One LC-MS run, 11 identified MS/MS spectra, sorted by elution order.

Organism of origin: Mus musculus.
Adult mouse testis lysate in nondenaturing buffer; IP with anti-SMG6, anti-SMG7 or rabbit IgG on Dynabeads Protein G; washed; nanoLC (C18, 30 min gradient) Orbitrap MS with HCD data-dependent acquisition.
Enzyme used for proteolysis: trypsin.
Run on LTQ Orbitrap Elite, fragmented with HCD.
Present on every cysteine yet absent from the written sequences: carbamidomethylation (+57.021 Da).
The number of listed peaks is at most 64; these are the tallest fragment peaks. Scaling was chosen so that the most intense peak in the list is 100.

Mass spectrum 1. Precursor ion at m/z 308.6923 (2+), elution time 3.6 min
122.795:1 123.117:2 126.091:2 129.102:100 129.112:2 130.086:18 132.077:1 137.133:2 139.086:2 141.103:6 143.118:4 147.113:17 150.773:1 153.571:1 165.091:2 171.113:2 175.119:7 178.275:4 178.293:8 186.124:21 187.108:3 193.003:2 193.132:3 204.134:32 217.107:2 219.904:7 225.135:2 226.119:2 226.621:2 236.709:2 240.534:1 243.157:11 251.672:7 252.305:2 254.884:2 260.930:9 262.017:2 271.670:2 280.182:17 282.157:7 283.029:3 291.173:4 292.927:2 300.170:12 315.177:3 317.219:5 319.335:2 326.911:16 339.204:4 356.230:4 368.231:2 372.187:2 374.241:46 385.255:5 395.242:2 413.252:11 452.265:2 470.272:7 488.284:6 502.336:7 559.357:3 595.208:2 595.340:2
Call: GGKGLGK
Certainty: very strong, 99%
Modifications: none
Precursor mass error: -0.6 ppm
Measured neutral mass: 615.370 Da
Fragment ions: 129.102 -> y1-H2O; 130.086 -> y1-NH3; 143.118 -> int. GL-CO; 147.113 -> y1; 171.113 -> int. GL; 186.124 -> y2-H2O; 187.108 -> y2-NH3; 204.134 -> y2; 225.135 -> b3-H2O; 226.119 -> b3-NH3; 243.157 -> y5-NH3^2; 251.672 -> y5^2; 271.670 -> y6-NH3^2; 280.182 -> y6^2; 282.157 -> b4-H2O; 300.170 -> b4; 317.219 -> y3; 356.230 -> y4-H2O; 374.241 -> y4; 385.255 -> a5; 395.242 -> b5-H2O; 413.252 -> b5; 452.265 -> b6-H2O; 470.272 -> b6; 502.336 -> y5; 559.357 -> y6

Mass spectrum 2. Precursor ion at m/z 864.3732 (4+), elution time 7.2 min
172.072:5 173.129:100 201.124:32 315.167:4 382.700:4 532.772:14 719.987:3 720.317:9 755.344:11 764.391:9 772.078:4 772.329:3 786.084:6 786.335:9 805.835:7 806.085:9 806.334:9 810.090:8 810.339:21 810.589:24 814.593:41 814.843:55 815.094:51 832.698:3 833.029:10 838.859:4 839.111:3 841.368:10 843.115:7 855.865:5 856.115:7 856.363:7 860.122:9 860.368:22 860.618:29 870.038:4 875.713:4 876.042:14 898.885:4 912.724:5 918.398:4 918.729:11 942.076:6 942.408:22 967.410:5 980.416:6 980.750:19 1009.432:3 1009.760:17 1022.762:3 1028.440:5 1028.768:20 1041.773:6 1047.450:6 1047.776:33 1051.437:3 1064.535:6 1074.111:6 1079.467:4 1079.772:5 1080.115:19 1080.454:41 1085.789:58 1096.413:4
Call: SLNGGSDAQESNHPQHNGDSNEDGKDSREASSK
Certainty: strong, 90%
Modifications: none
Precursor mass error: -0.4 ppm
Measured neutral mass: 3453.464 Da
Fragment ions: 173.129 -> a2; 201.124 -> b2; 315.167 -> b3; 382.700 -> y7^2; 532.772 -> y10^2; 719.987 -> y20^3; 755.344 -> y14^2; 764.391 -> y7; 832.698 -> y23^3; 841.368 -> y16^2; 860.122 -> precursor-NH3^4; 860.368 -> precursor-NH3^4 isotope; 860.618 -> precursor-NH3^4 2nd isotope; 875.713 -> y24^3; 918.398 -> y25^3; 918.729 -> y25^3 isotope; 942.076 -> y26^3; 980.416 -> y27^3; 1009.432 -> y28^3; 1028.440 -> y29^3; 1047.450 -> y30^3; 1064.535 -> y10; 1079.467 -> y20^2

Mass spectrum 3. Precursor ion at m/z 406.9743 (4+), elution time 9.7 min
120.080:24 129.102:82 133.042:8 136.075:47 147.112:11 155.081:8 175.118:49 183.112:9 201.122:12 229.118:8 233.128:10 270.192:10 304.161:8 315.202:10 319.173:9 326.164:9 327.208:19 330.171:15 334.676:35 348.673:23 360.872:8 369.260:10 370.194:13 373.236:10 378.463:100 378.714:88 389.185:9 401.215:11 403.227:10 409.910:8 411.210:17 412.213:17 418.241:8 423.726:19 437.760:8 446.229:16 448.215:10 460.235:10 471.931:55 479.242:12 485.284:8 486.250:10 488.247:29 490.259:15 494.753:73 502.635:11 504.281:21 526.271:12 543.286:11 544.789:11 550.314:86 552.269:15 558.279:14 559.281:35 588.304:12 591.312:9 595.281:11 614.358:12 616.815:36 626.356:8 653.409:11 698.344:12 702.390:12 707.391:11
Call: GGPGEKPQEVLTTRR
Certainty: very strong, 99%
Modifications: none
Precursor mass error: -0.7 ppm
Measured neutral mass: 1623.868 Da
Fragment ions: 175.118 -> y1; 373.236 -> y6^2; 378.463 -> y13^4; 378.714 -> y13^4 isotope; 409.910 -> y10^3; 437.760 -> y7^2; 471.931 -> y12^3; 504.281 -> y13^3; 550.314 -> y9^2; 588.304 -> b12-H2O^2; 614.358 -> y10^2; 707.391 -> y12^2

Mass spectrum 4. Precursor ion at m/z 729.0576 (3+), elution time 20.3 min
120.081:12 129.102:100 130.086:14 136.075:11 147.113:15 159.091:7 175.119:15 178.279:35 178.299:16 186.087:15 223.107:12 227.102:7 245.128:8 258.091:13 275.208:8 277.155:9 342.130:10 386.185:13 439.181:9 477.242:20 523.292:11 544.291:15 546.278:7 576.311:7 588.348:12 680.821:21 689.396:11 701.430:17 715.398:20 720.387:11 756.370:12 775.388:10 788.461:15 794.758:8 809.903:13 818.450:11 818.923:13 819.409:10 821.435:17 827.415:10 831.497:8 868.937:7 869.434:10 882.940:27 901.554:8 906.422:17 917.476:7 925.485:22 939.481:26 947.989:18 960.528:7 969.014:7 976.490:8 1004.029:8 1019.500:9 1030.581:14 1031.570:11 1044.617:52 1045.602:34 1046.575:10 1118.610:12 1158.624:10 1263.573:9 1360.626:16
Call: IGMKNPDPCKPFVLISAAAR
Certainty: strong, 90%
Modifications: only the fixed ones
Precursor mass error: -1.7 ppm
Measured neutral mass: 2184.151 Da
Fragment ions: 120.081 -> Imm-F; 175.119 -> y1; 544.291 -> b5; 588.348 -> y6; 701.430 -> y7; 715.398 -> y13^2; 756.370 -> b7; 821.435 -> y15^2; 1044.617 -> y10
Likely interfering peptide: GQIQEIVLVGGSTR, 2+, precursor 728.91. Ions: 186.087 -> b2; 477.242 -> y5; 576.311 -> y6; 689.396 -> y7; 788.461 -> y8

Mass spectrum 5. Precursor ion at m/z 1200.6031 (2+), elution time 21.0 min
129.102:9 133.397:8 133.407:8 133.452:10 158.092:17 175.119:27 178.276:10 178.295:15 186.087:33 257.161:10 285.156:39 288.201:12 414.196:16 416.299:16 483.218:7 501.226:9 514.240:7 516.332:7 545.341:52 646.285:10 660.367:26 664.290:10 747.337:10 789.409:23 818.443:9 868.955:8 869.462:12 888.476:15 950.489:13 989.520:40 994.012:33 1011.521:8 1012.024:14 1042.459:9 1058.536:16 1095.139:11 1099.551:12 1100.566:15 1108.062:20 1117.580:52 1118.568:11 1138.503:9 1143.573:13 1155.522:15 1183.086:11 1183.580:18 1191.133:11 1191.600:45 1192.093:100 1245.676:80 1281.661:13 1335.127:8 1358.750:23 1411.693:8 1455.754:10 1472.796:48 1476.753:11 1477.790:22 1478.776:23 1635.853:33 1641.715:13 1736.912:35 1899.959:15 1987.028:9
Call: NAVESYTYNIKQTVEDEKLR
Certainty: very strong, 99%
Modifications: none
Precursor mass error: -2.2 ppm
Measured neutral mass: 2399.192 Da
Fragment ions: 158.092 -> a2; 175.119 -> y1; 186.087 -> b2; 257.161 -> a3; 285.156 -> b3; 288.201 -> y2; 414.196 -> b4; 416.299 -> y3; 483.218 -> b5-H2O; 501.226 -> b5; 545.341 -> y4; 646.285 -> b6-H2O; 660.367 -> y5; 664.290 -> b6; 747.337 -> b7-H2O; 789.409 -> y6; 818.443 -> y13^2; 868.955 -> y14^2; 869.462 -> y14^2 isotope; 888.476 -> y7; 950.489 -> y15^2; 989.520 -> y8; 994.012 -> y16^2; 1042.459 -> b9; 1058.536 -> y17^2; 1099.551 -> y18-NH3^2; 1100.566 -> y9-NH3; 1108.062 -> y18^2; 1117.580 -> y9; 1138.503 -> b10-NH3; 1143.573 -> y19^2; 1155.522 -> b10; 1191.600 -> precursor-H2O^2; 1192.093 -> precursor-NH3^2; 1245.676 -> y10; 1358.750 -> y11; 1411.693 -> b12; 1455.754 -> y12-NH3; 1472.796 -> y12; 1635.853 -> y13; 1736.912 -> y14; 1899.959 -> y15; 1987.028 -> y16

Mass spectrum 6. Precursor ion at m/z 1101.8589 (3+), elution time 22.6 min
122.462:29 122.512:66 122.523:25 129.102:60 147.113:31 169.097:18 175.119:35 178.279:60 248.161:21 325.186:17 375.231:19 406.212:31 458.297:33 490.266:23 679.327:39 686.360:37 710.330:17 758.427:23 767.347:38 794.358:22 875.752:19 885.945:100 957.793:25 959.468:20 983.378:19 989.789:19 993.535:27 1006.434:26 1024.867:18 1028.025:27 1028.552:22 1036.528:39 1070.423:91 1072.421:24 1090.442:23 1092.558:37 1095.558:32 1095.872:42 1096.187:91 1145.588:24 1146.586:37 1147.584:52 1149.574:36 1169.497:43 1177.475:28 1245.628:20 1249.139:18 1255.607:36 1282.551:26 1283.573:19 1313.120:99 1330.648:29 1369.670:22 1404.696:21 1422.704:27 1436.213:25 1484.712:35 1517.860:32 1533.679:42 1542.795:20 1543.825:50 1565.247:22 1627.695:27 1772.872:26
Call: RMCSFYSSASKLDGVILRPEPDDLCCVK
Certainty: strong, 90%
Modifications: only the fixed ones
Precursor mass error: -0.2 ppm
Measured neutral mass: 3302.555 Da
Fragment ions: 129.102 -> y1-H2O; 147.113 -> y1; 406.212 -> y3; 679.327 -> y5; 767.347 -> b13^2; 794.358 -> y6; 885.945 -> y15^2; 1006.434 -> y8; 1028.025 -> b18-NH3^2; 1036.528 -> b18^2; 1072.421 -> b9-H2O; 1090.442 -> b9; 1096.187 -> precursor-NH3^3; 1149.574 -> b20^2; 1177.475 -> b10; 1255.607 -> b22^2; 1313.120 -> b23^2; 1369.670 -> b24^2; 1533.679 -> b13; 1565.247 -> y27-H2O^2

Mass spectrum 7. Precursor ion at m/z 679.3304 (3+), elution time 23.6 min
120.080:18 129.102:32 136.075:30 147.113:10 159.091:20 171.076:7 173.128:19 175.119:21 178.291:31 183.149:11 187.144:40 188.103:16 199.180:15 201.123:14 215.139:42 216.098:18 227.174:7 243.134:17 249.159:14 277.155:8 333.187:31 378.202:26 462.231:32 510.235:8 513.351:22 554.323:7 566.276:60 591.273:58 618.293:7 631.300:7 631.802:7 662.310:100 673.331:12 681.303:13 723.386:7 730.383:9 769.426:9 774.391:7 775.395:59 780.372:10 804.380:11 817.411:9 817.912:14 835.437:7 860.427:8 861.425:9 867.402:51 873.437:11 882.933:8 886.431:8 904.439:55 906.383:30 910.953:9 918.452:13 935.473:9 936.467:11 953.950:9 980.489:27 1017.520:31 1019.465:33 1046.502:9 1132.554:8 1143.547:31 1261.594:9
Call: NTWSKCEILELAEEGTR
Certainty: very strong, 99%
Modifications: only the fixed ones
Precursor mass error: +0.6 ppm
Measured neutral mass: 2034.969 Da
Fragment ions: 159.091 -> Imm-W; 175.119 -> y1; 188.103 -> a2; 199.180 -> int. IL-CO; 215.139 -> int. EI-CO; 216.098 -> b2; 227.174 -> int. IL; 243.134 -> int. EI; 333.187 -> y3; 462.231 -> y4; 510.235 -> b8^2; 591.273 -> y5; 631.300 -> b10^2; 631.802 -> b10^2 isotope; 662.310 -> y6; 673.331 -> precursor-H2O^3; 774.391 -> y13^2; 775.395 -> y7; 817.912 -> y14^2; 886.431 -> y8-H2O; 904.439 -> y8; 906.383 -> b7; 910.953 -> y15^2; 1017.520 -> y9; 1019.465 -> b8; 1132.554 -> b9; 1261.594 -> b10

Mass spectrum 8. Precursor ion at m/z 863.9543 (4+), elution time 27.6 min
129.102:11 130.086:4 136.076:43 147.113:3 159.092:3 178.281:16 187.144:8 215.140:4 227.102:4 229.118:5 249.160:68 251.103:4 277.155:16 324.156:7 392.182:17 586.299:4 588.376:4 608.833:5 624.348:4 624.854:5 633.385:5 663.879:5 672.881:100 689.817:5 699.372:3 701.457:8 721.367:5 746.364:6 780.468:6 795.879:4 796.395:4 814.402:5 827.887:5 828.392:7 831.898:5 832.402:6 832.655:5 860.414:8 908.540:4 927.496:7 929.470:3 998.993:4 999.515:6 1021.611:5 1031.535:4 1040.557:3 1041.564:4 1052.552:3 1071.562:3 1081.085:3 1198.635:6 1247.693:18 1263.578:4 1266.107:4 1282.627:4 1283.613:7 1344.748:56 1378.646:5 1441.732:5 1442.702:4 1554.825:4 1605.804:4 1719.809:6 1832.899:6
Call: YIDYGNTEILNRSDIVEIPPELQFSSIAKK
Certainty: strong, 90%
Modifications: none
Precursor mass error: +0.2 ppm
Measured neutral mass: 3451.788 Da
Fragment ions: 129.102 -> y1-H2O; 130.086 -> y1-NH3; 136.076 -> Imm-Y; 147.113 -> y1; 227.102 -> int. PE; 229.118 -> int. ID; 249.160 -> a2; 277.155 -> b2; 324.156 -> int. PPE; 392.182 -> b3; 624.348 -> y11^2; 624.854 -> y11^2 isotope; 633.385 -> y6; 663.879 -> y12-H2O^2; 672.881 -> y12^2; 780.468 -> y7; 827.887 -> b14^2; 828.392 -> b14^2 isotope; 1021.611 -> y9; 1247.693 -> y11; 1344.748 -> y12

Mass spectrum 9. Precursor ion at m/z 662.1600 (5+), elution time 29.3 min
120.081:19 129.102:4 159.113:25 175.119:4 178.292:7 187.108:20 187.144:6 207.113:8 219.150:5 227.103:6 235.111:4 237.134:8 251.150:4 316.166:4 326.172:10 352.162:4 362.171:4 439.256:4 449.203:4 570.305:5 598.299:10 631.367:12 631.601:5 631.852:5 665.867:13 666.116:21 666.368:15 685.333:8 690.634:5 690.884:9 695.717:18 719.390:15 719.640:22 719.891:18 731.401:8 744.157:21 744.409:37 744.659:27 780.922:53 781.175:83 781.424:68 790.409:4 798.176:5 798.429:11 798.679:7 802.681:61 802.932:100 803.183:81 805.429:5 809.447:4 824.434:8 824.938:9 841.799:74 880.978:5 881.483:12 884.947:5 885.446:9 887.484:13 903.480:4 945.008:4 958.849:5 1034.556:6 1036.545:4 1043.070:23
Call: VSFVDVHPEVIPVQLWGLVGQRREEYVR
Certainty: strong, 90%
Modifications: none
Precursor mass error: -1.1 ppm
Measured neutral mass: 3305.764 Da
Fragment ions: 120.081 -> Imm-F; 159.113 -> a2; 175.119 -> y1; 187.108 -> b2; 316.166 -> b3-H2O; 326.172 -> int. PEV; 352.162 -> int. DVH; 362.171 -> int. FVD; 439.256 -> int. PEVI; 449.203 -> int. SFVD; 695.717 -> y17^3; 731.401 -> y12^2; 809.447 -> y20^3; 824.434 -> y13^2; 824.938 -> y13^2 isotope; 841.799 -> y21^3; 880.978 -> y14^2; 887.484 -> y22^3; 945.008 -> y15^2; 958.849 -> y24^3; 1034.556 -> y17-NH3^2; 1043.070 -> y17^2

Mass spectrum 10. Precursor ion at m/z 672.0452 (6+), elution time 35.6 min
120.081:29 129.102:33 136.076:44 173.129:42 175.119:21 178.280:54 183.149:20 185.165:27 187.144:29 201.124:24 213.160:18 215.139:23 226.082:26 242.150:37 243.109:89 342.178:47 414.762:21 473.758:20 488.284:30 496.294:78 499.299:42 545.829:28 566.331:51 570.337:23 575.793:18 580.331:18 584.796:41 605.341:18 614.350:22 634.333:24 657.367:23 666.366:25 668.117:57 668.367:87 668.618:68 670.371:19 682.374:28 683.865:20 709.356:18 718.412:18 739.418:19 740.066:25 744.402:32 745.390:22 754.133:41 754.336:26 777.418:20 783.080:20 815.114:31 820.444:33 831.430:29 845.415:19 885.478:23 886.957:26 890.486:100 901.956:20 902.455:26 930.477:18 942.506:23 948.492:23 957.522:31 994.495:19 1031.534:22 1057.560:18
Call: NQVPKEHLLVSIPLLISHLEAESIVVHTYAAHALER
Certainty: strong, 90%
Modifications: none
Precursor mass error: +5.5 ppm
Measured neutral mass: 4026.228 Da
Fragment ions: 136.076 -> Imm-Y; 175.119 -> y1; 226.082 -> b2-NH3; 243.109 -> b2; 342.178 -> b3; 473.758 -> b8^2; 488.284 -> y4; 575.793 -> y10-H2O^2; 584.796 -> y10^2; 605.341 -> int. PKEHL; 614.350 -> b11-H2O^2; 634.333 -> y11^2; 683.865 -> y12^2; 820.444 -> y22^3; 890.486 -> y24^3; 930.477 -> y8; 948.492 -> y17^2; 1031.534 -> y9

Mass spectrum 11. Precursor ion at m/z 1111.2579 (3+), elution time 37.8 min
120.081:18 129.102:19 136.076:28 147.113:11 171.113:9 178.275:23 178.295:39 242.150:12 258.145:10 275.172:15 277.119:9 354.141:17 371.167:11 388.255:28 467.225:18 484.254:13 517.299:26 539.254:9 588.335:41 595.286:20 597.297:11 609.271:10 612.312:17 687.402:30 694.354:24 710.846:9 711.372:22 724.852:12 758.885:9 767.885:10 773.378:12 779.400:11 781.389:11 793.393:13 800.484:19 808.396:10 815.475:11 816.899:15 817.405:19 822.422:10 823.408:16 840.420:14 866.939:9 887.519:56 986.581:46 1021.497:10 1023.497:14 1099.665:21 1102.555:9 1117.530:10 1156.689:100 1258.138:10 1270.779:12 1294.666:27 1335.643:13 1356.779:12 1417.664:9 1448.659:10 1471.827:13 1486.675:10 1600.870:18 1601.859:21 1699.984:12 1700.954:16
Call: QGGQLQVEKEMGYLAVEDSIGLVSLVAELQK
Certainty: very strong, 99%
Modifications: none
Precursor mass error: +4.1 ppm
Measured neutral mass: 3330.752 Da
Fragment ions: 129.102 -> y1-H2O; 136.076 -> Imm-Y; 147.113 -> y1; 171.113 -> int. AV; 242.150 -> int. QL; 258.145 -> y2-NH3; 275.172 -> y2; 354.141 -> b4-NH3; 371.167 -> b4; 388.255 -> y3; 467.225 -> b5-NH3; 484.254 -> b5; 517.299 -> y4; 588.335 -> y5; 595.286 -> b6-NH3; 612.312 -> b6; 687.402 -> y6; 694.354 -> b7-NH3; 711.372 -> b7; 724.852 -> b13^2; 781.389 -> b14^2; 800.484 -> y7; 808.396 -> b15-NH3^2; 816.899 -> b15^2; 817.405 -> b15^2 isotope; 822.422 -> b8-H2O; 823.408 -> b8-NH3; 840.420 -> b8; 887.519 -> y8; 986.581 -> y9; 1023.497 -> b19-NH3^2; 1099.665 -> y10; 1156.689 -> y11; 1258.138 -> b24-NH3^2; 1448.659 -> b13; 1471.827 -> y14; 1600.870 -> y15